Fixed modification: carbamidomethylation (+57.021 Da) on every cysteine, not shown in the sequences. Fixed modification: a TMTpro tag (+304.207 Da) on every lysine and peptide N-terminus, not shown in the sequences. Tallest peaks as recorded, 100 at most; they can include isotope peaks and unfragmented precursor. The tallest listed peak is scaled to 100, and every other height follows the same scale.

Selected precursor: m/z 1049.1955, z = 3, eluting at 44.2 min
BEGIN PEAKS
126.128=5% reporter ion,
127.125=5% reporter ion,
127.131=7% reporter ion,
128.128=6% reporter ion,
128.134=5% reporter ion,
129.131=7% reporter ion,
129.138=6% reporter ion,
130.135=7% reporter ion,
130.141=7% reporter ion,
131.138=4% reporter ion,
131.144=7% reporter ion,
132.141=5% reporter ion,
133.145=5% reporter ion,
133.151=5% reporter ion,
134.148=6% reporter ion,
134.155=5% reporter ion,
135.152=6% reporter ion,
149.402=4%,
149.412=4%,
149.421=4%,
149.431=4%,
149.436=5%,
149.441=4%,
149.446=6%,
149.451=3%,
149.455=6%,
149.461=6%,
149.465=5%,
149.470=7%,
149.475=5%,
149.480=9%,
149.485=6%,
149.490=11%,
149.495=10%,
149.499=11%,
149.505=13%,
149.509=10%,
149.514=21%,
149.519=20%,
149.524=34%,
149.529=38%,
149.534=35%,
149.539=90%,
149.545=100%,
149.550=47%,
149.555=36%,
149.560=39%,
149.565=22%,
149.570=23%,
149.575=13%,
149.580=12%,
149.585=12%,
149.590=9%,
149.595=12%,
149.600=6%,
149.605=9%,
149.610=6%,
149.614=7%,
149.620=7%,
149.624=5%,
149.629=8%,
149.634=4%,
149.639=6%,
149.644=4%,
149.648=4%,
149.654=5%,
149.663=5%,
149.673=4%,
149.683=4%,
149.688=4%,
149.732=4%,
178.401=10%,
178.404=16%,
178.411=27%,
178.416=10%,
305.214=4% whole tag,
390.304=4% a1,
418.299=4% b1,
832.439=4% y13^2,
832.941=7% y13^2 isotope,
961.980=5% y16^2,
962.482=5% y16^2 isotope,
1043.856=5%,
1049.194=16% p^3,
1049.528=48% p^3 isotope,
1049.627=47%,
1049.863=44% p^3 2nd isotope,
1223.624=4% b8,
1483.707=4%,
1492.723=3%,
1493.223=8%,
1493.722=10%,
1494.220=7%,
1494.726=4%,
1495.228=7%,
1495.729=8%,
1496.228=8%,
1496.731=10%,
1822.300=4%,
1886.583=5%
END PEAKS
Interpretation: INTAQEFDGSDSGARPDEAVSWGK (0.40)

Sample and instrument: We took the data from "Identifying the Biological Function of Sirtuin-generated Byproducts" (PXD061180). Sample source (organism): Homo sapiens. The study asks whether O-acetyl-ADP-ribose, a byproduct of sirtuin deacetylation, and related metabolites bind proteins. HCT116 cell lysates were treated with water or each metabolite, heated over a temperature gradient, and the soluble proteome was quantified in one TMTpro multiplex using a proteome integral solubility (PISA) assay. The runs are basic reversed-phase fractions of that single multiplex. The sample: strain: HCT116; material: cell lysate; extract: soluble fraction after 48-58 °C heat gradient; multiplexed treatments: water control, O-acetyl-ADP-ribose, ADP-ribose, nicotinamide, NAD, AMP (1 mM each). The digesting enzyme was trypsin. Acquired on Orbitrap Fusion Lumos with HCD.